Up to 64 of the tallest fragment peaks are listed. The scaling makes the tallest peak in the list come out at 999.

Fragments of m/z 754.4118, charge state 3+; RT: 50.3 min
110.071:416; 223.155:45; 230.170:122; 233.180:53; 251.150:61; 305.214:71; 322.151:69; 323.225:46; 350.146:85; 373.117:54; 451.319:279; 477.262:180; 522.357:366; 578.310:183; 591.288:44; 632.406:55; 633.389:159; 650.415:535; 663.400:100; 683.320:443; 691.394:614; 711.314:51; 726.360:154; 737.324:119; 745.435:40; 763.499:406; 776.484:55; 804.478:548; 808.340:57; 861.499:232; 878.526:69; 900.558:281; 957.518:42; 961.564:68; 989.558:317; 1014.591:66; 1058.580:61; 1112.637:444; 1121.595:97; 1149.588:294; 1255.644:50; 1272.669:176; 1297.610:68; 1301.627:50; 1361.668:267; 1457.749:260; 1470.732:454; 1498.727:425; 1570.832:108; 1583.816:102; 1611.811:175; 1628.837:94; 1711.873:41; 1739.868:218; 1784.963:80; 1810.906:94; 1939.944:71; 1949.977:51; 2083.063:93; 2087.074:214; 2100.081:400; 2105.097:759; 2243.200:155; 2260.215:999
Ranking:
1. [TMTpro]-GDTLIGQC[Carbamidomethyl]PDHLQAK[TMTpro] (confidence 0.99)
Share of listed intensity explained: 66%
Cleavages seen: 12 of 14
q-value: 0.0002
Observed mass: 2260.214 Da
Residues whose order the peaks leave open: G1-D2, P9-D10
Labelled peaks: 451.319 = y_1, 522.357 = y_2, 650.415 = y_3, 763.499 = y_4, 900.558 = y_5, 1112.637 = y_7, 1272.669 = y_8, 1457.749 = y_10, 1570.832 = y_11, 1784.963 = y_13, 477.262 = b_2, 578.310 = b_3, 691.394 = b_4, 804.478 = b_5, 861.499 = b_6, 989.558 = b_7, 1149.588 = b_8, 1361.668 = b_10, 1498.727 = b_11, 1611.811 = b_12, 1739.868 = b_13, 1810.906 = b_14, 632.406 = y_3-H2O, 633.389 = y_3-NH3, 1255.644 = y_8-NH3, 663.400 = a_4, 776.484 = a_5, 961.564 = a_7, 1121.595 = a_8, 1470.732 = a_11, 1583.816 = a_12, 1711.873 = a_13, 223.155 = internal-HL-CO, 251.150 = internal-HL, 350.146 = internal-PDH, 373.117 = internal-C[Carbamidomethyl]PD, 591.288 = internal-PDHLQ, 110.071 = imm H, 305.214 = tag ion

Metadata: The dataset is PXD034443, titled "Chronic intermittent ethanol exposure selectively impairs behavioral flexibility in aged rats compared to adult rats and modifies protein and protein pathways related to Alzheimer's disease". The sample analysed here came from Rattus norvegicus. Sample conditions: material: hippocampus; time: young adult (8 weeks old at start); tmt mix: ethanol gavage and water gavage rats; fraction: 23. enzyme=trypsin. The mass spectrometer used for acquisition was Q Exactive HF.